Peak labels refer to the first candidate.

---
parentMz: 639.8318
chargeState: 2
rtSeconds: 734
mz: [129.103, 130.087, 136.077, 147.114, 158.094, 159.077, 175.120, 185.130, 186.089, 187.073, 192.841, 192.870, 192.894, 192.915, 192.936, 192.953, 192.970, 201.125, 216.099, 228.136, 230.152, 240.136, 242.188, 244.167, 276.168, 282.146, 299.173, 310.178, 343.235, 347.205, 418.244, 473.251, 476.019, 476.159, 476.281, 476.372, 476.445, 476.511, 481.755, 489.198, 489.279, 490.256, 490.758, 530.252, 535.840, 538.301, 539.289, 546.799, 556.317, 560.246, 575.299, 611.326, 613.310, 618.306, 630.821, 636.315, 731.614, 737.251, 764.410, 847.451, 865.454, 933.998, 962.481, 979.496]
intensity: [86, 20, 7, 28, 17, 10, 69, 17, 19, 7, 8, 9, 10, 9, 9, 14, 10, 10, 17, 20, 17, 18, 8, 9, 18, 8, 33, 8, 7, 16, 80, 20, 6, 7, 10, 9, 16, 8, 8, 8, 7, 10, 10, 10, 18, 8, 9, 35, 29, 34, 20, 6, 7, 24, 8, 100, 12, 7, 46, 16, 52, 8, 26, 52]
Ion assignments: 175.120 (y1); 276.168 (y2); 347.205 (y3); 418.244 (y4); 636.315 (y5); 764.410 (y6); 865.454 (y7); 979.496 (y8); 490.256 (y8++); 546.799 (y9++); 187.073 (b2); 158.094 (y1-NH3); 618.306 (y5-H2O); 847.451 (y7-H2O); 962.481 (y8-NH3); 282.146 (b3-H2O); 159.077 (a2); 630.821 (precursor-H2O++); 216.099 (int. NT); 228.136 (int. IN); 230.152 (int. TK); 490.758 (y8++ isotope)
Peptide matches:
1. ADINTKW[Dioxidation]AATR (probable)
Modifications: dioxidation on W7; Formula: C54H87N17O19; Bonds covered: 9 of 10; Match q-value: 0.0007; Protein match: Large ribosomal subunit protein eL14 (RPL14, P50914); Precursor neutral mass: 1277.649 Da

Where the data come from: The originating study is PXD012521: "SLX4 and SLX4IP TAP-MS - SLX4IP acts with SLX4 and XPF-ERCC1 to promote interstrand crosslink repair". The sample was prepared from Homo sapiens. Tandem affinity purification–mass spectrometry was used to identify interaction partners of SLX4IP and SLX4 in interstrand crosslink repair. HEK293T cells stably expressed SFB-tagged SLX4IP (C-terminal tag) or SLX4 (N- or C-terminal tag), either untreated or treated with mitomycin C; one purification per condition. Sample details: strain: HEK293T; material: cells; genotype: stable expression of C-terminal SFB-tagged SLX4IP; treatment: untreated; extract: tandem affinity purification (streptavidin and S-protein beads). Proteins were proteolysed with trypsin. Instrument and fragmentation method: Q Exactive, HCD.